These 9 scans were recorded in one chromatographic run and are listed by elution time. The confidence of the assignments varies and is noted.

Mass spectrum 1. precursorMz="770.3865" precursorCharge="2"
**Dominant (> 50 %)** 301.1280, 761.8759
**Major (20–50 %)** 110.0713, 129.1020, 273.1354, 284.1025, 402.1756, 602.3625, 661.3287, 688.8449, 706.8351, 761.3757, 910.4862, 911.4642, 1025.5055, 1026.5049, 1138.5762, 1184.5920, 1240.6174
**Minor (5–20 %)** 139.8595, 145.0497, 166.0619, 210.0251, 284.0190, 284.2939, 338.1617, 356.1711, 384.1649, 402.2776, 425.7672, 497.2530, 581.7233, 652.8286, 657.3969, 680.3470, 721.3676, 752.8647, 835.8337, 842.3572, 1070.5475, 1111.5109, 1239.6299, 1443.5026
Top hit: YHTIN[Deamidated]GHNAEVRK (0.50); YHTINGHN[Deamidated]AEVRK (0.45)
Measured neutral mass: 1538.758 Da
Fragment assignments, taking the likeliest candidate:
y3	402.2776
y5	602.3625
y8	910.4862
y9	1025.5055
y10	1138.5762
y11	1239.6299
y12^2+	688.8449
b2	301.1280
b3	402.1756
y1-H2O	129.1020
y12-NH3^2+	680.3470
b3-H2O	384.1649
b4-H2O	497.2530
a2	273.1354
parent-H2O^2+	761.3757
parent-NH3^2+	761.8759
immonium H	110.0713

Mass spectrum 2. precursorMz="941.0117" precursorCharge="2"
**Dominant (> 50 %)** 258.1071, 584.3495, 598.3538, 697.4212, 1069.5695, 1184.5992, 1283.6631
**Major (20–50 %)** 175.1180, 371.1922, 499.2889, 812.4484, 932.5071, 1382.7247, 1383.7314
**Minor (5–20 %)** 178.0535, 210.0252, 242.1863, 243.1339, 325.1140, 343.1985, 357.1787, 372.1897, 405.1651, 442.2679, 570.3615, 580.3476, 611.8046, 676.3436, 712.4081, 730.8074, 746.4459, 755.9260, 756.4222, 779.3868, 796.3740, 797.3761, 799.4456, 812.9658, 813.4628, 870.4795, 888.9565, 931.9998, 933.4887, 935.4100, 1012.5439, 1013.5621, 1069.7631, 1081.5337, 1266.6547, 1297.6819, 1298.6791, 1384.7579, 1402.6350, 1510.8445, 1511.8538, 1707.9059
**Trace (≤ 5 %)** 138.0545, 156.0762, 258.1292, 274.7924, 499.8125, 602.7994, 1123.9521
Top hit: AGELKVVN[Deamidated]GAAASQPPSKR (0.99)
Backbone bonds with an ion: 12 of 18
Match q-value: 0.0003
Measured neutral mass: 1880.009 Da
Fragment assignments:
y1	175.1180
y5	584.3495
y6	712.4081
y7	799.4456
y8	870.4795
y10	1012.5439
y11	1069.5695
y12	1184.5992
y13	1283.6631
y14	1382.7247
y15	1510.8445
y15^2+	755.9260
b3	258.1071
b4	371.1922
b5	499.2889
b6	598.3538
b7	697.4212
b8	812.4484
b14	1297.6819
y13-NH3	1266.6547
b6-H2O	580.3476
a4	343.1985
a6	570.3615
parent-H2O^2+	931.9998
parent-NH3^2+	932.5071
internal LK	242.1863
internal EL	243.1339
internal KVVN[Deamidated]	442.2679
y15^2+ iso1	756.4222
b14 iso1	1298.6791
y14 iso1	1383.7314
y15 iso1	1511.8538

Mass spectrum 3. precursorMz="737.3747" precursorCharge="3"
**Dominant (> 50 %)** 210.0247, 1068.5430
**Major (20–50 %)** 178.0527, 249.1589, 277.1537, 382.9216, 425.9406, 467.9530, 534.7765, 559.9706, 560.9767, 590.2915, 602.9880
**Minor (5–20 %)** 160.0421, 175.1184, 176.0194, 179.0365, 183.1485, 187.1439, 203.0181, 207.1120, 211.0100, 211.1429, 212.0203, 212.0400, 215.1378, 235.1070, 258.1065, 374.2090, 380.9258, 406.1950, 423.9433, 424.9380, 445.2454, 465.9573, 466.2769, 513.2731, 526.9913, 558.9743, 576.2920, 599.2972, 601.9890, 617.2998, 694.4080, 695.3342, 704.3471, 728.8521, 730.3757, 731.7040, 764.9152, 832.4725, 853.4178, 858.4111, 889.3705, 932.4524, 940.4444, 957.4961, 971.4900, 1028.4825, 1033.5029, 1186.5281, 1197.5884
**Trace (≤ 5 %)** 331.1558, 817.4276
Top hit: YAELKDRLGQSSMLGEQGAR picked at isotope +1 (0.60); other (0.40)
Measured neutral mass: 2209.102 Da (M+1 peak)
Fragment assignments:
y1	175.1184
y6	617.2998
y7	730.3757
b2	235.1070
y6-H2O	599.2972
a2	207.1120

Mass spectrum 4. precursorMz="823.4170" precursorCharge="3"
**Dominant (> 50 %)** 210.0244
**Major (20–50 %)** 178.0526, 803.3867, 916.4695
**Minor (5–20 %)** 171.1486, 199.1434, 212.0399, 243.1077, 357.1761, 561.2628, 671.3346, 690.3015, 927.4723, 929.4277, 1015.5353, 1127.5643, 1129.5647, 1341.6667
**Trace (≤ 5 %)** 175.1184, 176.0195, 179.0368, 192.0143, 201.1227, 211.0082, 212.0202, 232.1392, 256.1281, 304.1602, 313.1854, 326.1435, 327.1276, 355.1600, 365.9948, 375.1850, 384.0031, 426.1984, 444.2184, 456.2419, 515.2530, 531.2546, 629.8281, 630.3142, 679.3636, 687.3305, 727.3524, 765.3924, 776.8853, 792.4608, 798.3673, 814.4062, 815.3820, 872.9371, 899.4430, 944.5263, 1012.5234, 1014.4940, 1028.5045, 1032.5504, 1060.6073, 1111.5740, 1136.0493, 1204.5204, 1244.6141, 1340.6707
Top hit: VVNQGTGKDLDPN[Deamidated]NVIIEQEER (0.85); VVNQGTGKDLDPNN[Deamidated]VIIEQEER (0.10)
Backbone bonds with an ion: 13 of 21
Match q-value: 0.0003
Source protein: Zinc finger CCHC domain-containing protein 17 (ZCCHC17, Q9NP64)
Measured neutral mass: 2467.229 Da
Fragment assignments, taking the likeliest candidate:
y1	175.1184
y2	304.1602
y4	561.2628
y5	690.3015
y6	803.3867
y7	916.4695
y8	1015.5353
y10	1244.6141
y11	1341.6667
y11^2+	671.3346
y18^2+	1014.4940
b2	199.1434
b3	313.1854
b9	899.4430
b11	1127.5643
b14^2+	727.3524
b15^2+	776.8853
y9-H2O	1111.5740
a2	171.1486
internal PN[Deamidated]N	327.1276
internal PN[Deamidated]NV	426.1984

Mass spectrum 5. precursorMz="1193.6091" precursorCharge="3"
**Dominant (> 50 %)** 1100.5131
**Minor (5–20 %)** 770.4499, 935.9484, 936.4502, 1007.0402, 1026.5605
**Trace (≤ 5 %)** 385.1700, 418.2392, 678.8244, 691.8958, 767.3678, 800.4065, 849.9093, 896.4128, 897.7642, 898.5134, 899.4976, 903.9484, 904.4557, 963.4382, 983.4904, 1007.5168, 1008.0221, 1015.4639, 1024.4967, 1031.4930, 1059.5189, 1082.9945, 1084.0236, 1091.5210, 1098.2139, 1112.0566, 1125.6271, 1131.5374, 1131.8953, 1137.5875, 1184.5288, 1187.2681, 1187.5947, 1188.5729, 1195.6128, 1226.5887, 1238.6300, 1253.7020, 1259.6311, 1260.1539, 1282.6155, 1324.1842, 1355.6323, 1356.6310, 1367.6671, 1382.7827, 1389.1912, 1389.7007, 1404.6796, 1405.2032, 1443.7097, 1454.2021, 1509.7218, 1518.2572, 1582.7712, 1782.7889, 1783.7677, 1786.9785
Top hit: LATKEQEMQEC[Carbamidomethyl]TTQIQYLKQ[Deamidated]VQQPSVAQLR picked at isotope +1 (0.50); LATKEQEMQEC[Carbamidomethyl]TTQIQ[Deamidated]YLKQVQQPSVAQLR picked at isotope +1 (0.40); other (0.10)
Measured neutral mass: 3577.805 Da (M+1 peak)
Fragment assignments, taking the likeliest candidate:
y7	770.4499
y8	898.5134
y9	1026.5605
y10	1125.6271
y12	1382.7827
y12^2+	691.8958
y15	1786.9785
y20^2+	1195.6128
y21^2+	1260.1539
y22^2+	1324.1842
y23^2+	1389.7007
y24^2+	1454.2021
y25^2+	1518.2572
y26^2+	1582.7712
y27^3+	1098.2139
y28^3+	1131.8953
b7	800.4065
b9	1059.5189
b10	1188.5729
b15^2+	896.4128
b23^2+	1404.6796
y25-NH3^2+	1509.7218
parent-H2O^3+	1187.2681
parent-NH3^3+	1187.5947

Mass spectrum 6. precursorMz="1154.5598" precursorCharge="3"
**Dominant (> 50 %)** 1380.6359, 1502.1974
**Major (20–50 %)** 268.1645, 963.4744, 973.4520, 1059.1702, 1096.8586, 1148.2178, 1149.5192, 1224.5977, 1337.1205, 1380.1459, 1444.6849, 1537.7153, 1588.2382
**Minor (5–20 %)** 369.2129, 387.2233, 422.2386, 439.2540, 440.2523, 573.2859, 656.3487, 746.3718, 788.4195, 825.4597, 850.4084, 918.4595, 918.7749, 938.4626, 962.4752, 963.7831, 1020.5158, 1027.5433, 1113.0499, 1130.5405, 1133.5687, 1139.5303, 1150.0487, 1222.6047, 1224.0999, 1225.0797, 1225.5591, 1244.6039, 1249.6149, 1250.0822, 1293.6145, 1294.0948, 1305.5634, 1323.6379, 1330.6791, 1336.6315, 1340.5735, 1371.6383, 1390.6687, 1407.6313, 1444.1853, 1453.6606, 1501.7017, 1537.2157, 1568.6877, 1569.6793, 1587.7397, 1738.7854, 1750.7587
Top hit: ATLTADKSSSTVYMELSRLTSEDSAVYFC[Carbamidomethyl]AR picked at isotope +2 (0.90)
Backbone bonds with an ion: 9 of 30
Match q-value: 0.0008
Measured neutral mass: 3460.658 Da (M+2 peak)
Fragment assignments:
y8	973.4520
y19^2+	1149.5192
y23^2+	1336.6315
y24^2+	1380.1459
y25^2+	1444.1853
y26^2+	1501.7017
y27^2+	1537.2157
y28^2+	1587.7397
b4	387.2233
b6	573.2859
b8	788.4195
b10	962.4752
y24-NH3^2+	1371.6383
b3-H2O	268.1645
b4-H2O	369.2129
b5-H2O	440.2523
b15-NH3	1568.6877
b21-H2O^2+	1113.0499
parent-NH3^3+	1148.2178
b10 iso1	963.4744
y24^2+ iso1	1380.6359
y25^2+ iso1	1444.6849
y26^2+ iso1	1502.1974
y27^2+ iso1	1537.7153
b15-NH3 iso1	1569.6793
y28^2+ iso1	1588.2382

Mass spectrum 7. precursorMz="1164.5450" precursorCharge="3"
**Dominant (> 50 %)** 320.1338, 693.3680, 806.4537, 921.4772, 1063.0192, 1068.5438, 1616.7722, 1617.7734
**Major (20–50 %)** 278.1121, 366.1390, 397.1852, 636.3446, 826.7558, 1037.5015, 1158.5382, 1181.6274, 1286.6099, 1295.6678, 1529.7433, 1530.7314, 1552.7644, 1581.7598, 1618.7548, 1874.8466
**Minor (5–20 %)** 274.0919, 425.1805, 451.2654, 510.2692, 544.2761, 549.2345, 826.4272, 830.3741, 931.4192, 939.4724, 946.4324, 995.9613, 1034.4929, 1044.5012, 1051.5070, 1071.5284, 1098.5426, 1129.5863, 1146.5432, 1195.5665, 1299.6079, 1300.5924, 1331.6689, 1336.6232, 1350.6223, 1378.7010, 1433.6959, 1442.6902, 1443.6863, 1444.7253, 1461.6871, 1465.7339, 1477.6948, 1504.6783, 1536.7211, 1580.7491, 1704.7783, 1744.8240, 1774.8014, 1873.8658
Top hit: GYGFIEYEKAQSSQDAVSSM[Oxidation]NLFDLGGQYLR picked at isotope +2 (0.85); GYGFIEYEKAQSSQ[Deamidated]DAVSSM[Oxidation]NLFDLGGQYLR picked at isotope +1 (0.15)
Backbone bonds with an ion: 17 of 30
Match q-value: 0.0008
Measured neutral mass: 3490.613 Da (M+2 peak)
Fragment assignments, taking the likeliest candidate:
y3	451.2654
y5	636.3446
y6	693.3680
y7	806.4537
y8	921.4772
y9	1068.5438
y10	1181.6274
y11	1295.6678
y12	1442.6902
y13	1529.7433
y14	1616.7722
b3	278.1121
b4	425.1805
b7	830.3741
b10	1158.5382
b11	1286.6099
b16	1774.8014
b17	1873.8658
y9-NH3	1051.5070
y12-CH4SO	1378.7010
y13-CH4SO	1465.7339
y14-CH4SO	1552.7644
a4	397.1852
y12 iso1	1443.6863
y14 iso1	1617.7734

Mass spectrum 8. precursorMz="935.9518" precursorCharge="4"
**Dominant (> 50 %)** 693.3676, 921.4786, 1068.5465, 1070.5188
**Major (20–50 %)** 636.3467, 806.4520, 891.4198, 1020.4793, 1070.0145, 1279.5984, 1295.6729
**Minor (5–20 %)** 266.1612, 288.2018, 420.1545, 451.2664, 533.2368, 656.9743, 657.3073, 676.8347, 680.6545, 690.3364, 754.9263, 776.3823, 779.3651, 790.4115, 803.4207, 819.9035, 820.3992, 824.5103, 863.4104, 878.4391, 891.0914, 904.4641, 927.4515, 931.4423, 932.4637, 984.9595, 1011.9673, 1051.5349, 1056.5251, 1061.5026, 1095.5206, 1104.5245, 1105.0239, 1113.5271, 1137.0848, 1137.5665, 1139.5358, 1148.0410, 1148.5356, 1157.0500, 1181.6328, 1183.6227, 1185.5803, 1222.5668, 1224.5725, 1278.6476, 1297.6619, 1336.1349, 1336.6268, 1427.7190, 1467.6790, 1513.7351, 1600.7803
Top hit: HKGYGFIEYEKAQSSQDAVSSMNLFDLGGQYLR picked at isotope +2 (0.99)
Backbone bonds with an ion: 26 of 32
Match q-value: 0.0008
Measured neutral mass: 3739.778 Da (M+2 peak)
Fragment assignments:
y2	288.2018
y3	451.2664
y5	636.3467
y6	693.3676
y7	806.4520
y8	921.4786
y9	1068.5465
y10	1181.6328
y11	1295.6729
y13	1513.7351
y14	1600.7803
y30^3+	1139.5358
b2	266.1612
b6	690.3364
b7	803.4207
b8	932.4637
b9	1095.5206
b10	1224.5725
b11^2+	676.8347
b13^2+	776.3823
b14^2+	819.9035
b15^2+	863.4104
b16^2+	927.4515
b17^2+	984.9595
b17^3+	656.9743
b18^2+	1020.4793
b18^3+	680.6545
b19^2+	1070.0145
b20^2+	1113.5271
b21^2+	1157.0500
b22^2+	1222.5668
b23^2+	1279.5984
b24^2+	1336.1349
b24^3+	891.0914
y11-NH3	1278.6476
b18-NH3^2+	1011.9673
b19-NH3^2+	1061.5026
b20-H2O^2+	1104.5245
b20-NH3^2+	1105.0239
b21-H2O^2+	1148.0410
b21-NH3^2+	1148.5356
a8	904.4641
internal SSMN	420.1545
b17^3+ iso1	657.3073
b14^2+ iso1	820.3992
b24^3+ iso1	891.4198
b19^2+ iso1	1070.5188
b24^2+ iso1	1336.6268

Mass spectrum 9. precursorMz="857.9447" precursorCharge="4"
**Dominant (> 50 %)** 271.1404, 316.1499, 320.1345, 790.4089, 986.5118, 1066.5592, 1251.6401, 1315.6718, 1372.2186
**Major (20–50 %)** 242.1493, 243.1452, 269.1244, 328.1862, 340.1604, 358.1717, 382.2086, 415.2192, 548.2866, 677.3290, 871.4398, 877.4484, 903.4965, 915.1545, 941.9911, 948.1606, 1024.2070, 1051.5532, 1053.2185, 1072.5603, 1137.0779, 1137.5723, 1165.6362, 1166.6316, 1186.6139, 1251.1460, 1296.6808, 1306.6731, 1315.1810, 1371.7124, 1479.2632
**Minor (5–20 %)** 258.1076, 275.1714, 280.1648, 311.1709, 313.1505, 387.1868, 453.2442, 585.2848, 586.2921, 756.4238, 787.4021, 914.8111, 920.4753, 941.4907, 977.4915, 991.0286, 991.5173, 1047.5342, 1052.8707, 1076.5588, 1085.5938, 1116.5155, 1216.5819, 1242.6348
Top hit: AGAASLDVIQEVEYVKEEAKMVYLLEC[Carbamidomethyl]LQK picked at isotope +2 (0.98)
Backbone bonds with an ion: 21 of 29
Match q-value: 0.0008
Measured neutral mass: 3427.750 Da (M+2 peak)
Fragment assignments:
y2	275.1714
y4	548.2866
y5	677.3290
y6	790.4089
y7	903.4965
y8	1066.5592
y9	1165.6362
y10	1296.6808
y14^2+	877.4484
y15^2+	941.4907
y16^2+	991.0286
y17^2+	1072.5603
y18^2+	1137.0779
y19^2+	1186.6139
y20^2+	1251.1460
y21^2+	1315.1810
y22^2+	1371.7124
y22^3+	914.8111
y26^3+	1052.8707
y27^3+	1076.5588
b4	271.1404
b5	358.1717
b7	586.2921
y20-NH3^2+	1242.6348
b5-H2O	340.1604
b6-H2O	453.2442
b12-NH3	1137.5723
a4	243.1452
internal IQ	242.1493
internal QE	258.1076
internal SLD	316.1499
internal LDV	328.1862
internal KEE	387.1868
internal SLDV	415.2192
y15^2+ iso1	941.9911
y9 iso1	1166.6316
y20^2+ iso1	1251.6401
y21^2+ iso1	1315.6718
y22^2+ iso1	1372.2186

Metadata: Organisms in this study: Homo sapiens and Mus musculus. Proteins were digested with trypsin. The instrument used was Q Exactive.